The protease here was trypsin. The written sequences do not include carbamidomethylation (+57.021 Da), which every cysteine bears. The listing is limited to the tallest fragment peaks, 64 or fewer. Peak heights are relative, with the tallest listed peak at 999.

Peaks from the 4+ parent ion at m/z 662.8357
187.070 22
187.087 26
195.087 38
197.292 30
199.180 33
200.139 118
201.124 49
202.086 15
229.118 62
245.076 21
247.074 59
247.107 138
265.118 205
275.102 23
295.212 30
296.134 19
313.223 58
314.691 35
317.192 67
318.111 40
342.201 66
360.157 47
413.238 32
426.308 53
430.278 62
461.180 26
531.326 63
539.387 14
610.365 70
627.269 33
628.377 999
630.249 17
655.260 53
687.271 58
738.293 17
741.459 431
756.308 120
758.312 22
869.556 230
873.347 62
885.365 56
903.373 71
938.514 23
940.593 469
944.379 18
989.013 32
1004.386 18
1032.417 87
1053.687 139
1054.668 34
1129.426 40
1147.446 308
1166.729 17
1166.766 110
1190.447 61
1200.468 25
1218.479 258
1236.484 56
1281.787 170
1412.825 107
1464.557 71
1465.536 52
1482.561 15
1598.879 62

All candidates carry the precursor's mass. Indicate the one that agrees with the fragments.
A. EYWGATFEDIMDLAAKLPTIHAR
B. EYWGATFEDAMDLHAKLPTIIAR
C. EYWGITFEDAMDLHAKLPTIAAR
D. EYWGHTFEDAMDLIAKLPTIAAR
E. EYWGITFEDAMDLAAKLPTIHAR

Pick D, EYWGHTFEDAMDLIAKLPTIAAR.

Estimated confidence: 99%
Assignments:
int. DA 187.070
int. GH 195.087
int. AK 200.139
int. DL-CO 201.124
int. DL 229.118
int. ED 245.076
int. MD 247.074
a2 265.118
b2-H2O 275.102
int. GHT 296.134
int. IAK 313.223
y6^2+ 314.691
y3 317.192
int. DAM 318.111
int. DLI 342.201
int. MDL 360.157
int. DLIA 413.238
int. LIAK 426.308
y4 430.278
b3-H2O 461.180
y5 531.326
y6-H2O 610.365
y6 628.377
b5-H2O 655.260
y7 741.459
b6-H2O 756.308
y8 869.556
b7-H2O 903.373
y9 940.593
b8-H2O 1032.417
y10 1053.687
b9-H2O 1147.446
y11 1166.766
b10-H2O 1218.479
b10 1236.484
y12 1281.787
y13 1412.825
b12-H2O 1464.557
b12 1482.561
y15 1598.879